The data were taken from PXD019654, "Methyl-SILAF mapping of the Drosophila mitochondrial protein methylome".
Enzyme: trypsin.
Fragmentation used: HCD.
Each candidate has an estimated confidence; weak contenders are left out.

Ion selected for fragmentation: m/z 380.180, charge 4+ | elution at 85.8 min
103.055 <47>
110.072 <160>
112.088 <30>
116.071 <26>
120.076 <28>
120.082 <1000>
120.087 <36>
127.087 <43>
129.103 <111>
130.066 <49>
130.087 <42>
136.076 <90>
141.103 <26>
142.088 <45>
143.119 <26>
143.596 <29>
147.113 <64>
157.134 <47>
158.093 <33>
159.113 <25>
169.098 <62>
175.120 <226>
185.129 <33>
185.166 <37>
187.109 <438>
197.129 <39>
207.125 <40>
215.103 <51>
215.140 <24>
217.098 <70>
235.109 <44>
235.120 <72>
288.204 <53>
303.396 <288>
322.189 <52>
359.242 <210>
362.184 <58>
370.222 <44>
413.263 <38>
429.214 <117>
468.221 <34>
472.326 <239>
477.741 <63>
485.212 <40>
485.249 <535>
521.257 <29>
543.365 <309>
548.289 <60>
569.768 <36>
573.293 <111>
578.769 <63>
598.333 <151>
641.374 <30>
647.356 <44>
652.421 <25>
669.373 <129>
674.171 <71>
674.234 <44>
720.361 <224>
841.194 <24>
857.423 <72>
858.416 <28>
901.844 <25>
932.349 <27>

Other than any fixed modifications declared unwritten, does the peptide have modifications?
No reportable modification.

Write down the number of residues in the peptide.
12 amino acid residues.

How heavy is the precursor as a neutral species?
The calculation (m/z − 1.00728) × 4 returns 1516.691 Da.

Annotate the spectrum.
| m/z | ion |
|---|---|
| 110.072 | immonium H |
| 112.088 | immonium R-17 |
| 120.082 | immonium F |
| 158.093 | y1-17 |
| 175.120 | y1 |
| 235.109 | a2 |
| 322.189 | y2 |
| 429.214 | y6(2+) |
| 477.741 | y7(2+) |
| 521.257 | y8(2+) |
| 569.768 | y9-18(2+) |
| 573.293 | y4 |
| 578.769 | y9(2+) |
| 720.361 | y5 |
| 857.423 | y6 |

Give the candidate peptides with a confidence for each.
FDVDSPHFNHFR (prob. 0.99)
Likely also present: RVNDIALAIR (3+), giving y2 288.204, y3 359.242, b3 370.222, y4 472.326, b4 485.249, y5 543.365, b5 598.333, b6 669.373